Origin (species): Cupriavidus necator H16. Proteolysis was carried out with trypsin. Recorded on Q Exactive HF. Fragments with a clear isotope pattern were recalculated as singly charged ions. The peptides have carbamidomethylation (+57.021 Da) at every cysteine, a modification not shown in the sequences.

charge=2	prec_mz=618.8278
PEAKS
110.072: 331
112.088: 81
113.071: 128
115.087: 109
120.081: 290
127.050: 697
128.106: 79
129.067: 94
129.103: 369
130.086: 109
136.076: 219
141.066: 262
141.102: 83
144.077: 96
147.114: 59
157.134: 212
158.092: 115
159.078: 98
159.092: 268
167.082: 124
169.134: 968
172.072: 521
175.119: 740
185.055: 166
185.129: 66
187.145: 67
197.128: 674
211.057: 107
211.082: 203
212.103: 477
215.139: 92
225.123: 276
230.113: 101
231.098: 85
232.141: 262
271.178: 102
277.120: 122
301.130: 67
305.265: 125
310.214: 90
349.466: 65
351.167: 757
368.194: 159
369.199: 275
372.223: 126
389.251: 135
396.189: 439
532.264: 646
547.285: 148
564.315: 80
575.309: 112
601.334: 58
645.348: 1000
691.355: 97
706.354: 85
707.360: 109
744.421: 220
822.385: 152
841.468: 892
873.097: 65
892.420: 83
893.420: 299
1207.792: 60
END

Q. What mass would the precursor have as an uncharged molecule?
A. In daltons, 1235.641, from (m/z − 1.00728) × 2.

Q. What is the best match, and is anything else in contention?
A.
#1 [Gln->pyro-Glu]-QLGNPVIYHGR: high

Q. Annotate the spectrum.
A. 110.07: imm H, 112.09: imm R-17, 136.08: imm Y, 144.08: internal-GN-28, 158.09: y1-17, 172.07: internal-GN, 175.12: y1, 197.13: a2, 212.10: internal-NP, 225.12: b2, 232.14: y2, 301.13: internal-YH, 310.21: internal-PVI, 368.19: a4, 369.20: y3, 396.19: b4, 532.26: y4, 645.35: y5, 744.42: y6, 841.47: y7

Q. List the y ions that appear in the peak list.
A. y1, y2, y3, y4, y5, y6 and y7.

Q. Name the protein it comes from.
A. Uncharacterized protein (E6A55_00065, A0AAE6DEG9), residues 205 to 215; the same sequence is also encoded elsewhere (other genes: 1).

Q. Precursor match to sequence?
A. A theoretical m/z of 618.8278 puts the error at 0.0 ppm.